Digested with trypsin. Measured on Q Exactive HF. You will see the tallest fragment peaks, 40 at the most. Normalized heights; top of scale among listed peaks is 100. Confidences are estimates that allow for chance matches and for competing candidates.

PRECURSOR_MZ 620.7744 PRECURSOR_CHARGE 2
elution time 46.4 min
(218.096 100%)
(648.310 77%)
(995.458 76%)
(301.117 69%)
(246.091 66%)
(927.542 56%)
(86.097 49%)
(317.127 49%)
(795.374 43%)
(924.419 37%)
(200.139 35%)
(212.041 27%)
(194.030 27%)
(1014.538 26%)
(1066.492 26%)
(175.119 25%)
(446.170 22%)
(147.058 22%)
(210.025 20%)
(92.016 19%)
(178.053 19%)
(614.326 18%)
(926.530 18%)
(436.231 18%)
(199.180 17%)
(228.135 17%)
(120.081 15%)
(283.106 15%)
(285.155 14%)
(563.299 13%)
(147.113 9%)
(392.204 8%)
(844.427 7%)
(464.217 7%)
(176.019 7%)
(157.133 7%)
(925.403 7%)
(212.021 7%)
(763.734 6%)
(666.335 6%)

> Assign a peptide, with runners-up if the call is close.
[Carbamyl]-MAAEFPDNFR
P(correct): 0.85
Alternative assignments: -

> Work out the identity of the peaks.
y1 (175.119), y3 (436.231), y5 (648.310), y6 (795.374), y7 (924.419), y8 (995.458), y9 (1066.492), b2 (246.091), b3 (317.127), b4 (446.170), a1 (147.058), a2 (218.096), immonium F (120.081)

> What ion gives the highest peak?
The peak at m/z 218.096 is assigned to a2, which represents the first 2 residues (MA), charge 1+, minus CO.

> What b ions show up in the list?
b2, b3 and b4.

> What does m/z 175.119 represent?
m/z 175.119: y1, the last residue (R), charge 1+.